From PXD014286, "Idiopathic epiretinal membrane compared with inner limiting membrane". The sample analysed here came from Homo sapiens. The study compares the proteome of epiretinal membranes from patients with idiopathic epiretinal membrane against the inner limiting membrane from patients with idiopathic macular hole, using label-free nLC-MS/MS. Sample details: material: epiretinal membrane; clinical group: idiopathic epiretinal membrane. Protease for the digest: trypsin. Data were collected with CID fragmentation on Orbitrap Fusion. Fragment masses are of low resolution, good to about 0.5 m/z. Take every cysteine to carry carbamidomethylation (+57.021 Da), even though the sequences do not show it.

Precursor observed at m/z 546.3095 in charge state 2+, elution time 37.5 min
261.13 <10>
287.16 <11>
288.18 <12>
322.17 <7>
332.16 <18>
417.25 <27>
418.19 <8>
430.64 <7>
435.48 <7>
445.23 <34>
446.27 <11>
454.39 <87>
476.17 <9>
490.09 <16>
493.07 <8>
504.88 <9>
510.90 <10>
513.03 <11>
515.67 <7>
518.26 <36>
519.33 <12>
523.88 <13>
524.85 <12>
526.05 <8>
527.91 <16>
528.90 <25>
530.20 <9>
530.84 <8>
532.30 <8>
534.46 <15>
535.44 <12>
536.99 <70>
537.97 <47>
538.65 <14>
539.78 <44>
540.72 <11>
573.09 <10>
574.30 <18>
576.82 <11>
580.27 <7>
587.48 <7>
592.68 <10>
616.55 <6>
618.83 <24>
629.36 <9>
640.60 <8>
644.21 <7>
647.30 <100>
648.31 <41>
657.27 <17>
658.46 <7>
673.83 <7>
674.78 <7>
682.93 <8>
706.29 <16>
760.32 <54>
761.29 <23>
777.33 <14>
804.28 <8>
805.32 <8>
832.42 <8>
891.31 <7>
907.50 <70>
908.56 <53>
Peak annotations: y2 +LR = 288.18; y3 +E = 417.25; y4 +T = 518.26; y5 +E = 647.30; y6 +I = 760.32; y7 +F = 907.50; y7++ = 454.39; b3 +LAF = 332.16; b4 +I = 445.23; b5 +E = 574.30; b6-H2O = 657.27; prec-H2O++ = 536.99; y3 iso1 = 418.19; b4 iso1 = 446.27; y4 iso1 = 519.33; y5 iso1 = 648.31; b6-H2O iso1 = 658.46; y6 iso1 = 761.29
Matches: {"LAFIETELR": "99%"}
PTMs: none
Monoisotopic mass: 1090.6023 Da
Mass error: +2.0 ppm
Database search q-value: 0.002
Protein: Leucine-rich repeat, immunoglobulin-like domain and transmembrane domain-containing protein 1 (LRIT1, Q9P2V4)
Taxon: Homo sapiens
Order not shown by the fragments: L1-A2, L8-R9